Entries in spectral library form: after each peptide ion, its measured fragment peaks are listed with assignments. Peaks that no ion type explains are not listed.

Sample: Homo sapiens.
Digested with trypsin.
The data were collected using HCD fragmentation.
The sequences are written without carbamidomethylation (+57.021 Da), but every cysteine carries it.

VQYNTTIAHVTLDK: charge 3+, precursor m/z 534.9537
Masse 129.10 Int. 839 (y1-H2O)
Masse 130.09 Int. 270 (y1-NH3)
Masse 136.08 Int. 919 (imm. Y)
Masse 147.11 Int. 378 (y1)
Masse 201.12 Int. 241 (int VT)
Masse 211.11 Int. 627 (b2-NH3)
Masse 228.13 Int. 958 (b2)
Masse 262.14 Int. 409 (y2)
Masse 278.11 Int. 489 (int YN)
Masse 476.27 Int. 499 (y4)
Masse 549.81 Int. 228 (y10(2+))
Masse 575.34 Int. 358 (y5)
Masse 679.86 Int. 272 (y12-NH3(2+))
Masse 688.36 Int. 494 (y12(2+))
Masse 712.40 Int. 550 (y6)
Masse 743.88 Int. 333 (y13-NH3(2+))
Masse 783.43 Int. 1000 (y7)
Masse 896.52 Int. 605 (y8)
Masse 997.57 Int. 510 (y9)
Masse 1098.61 Int. 414 (y10)
Probability correct: 0.99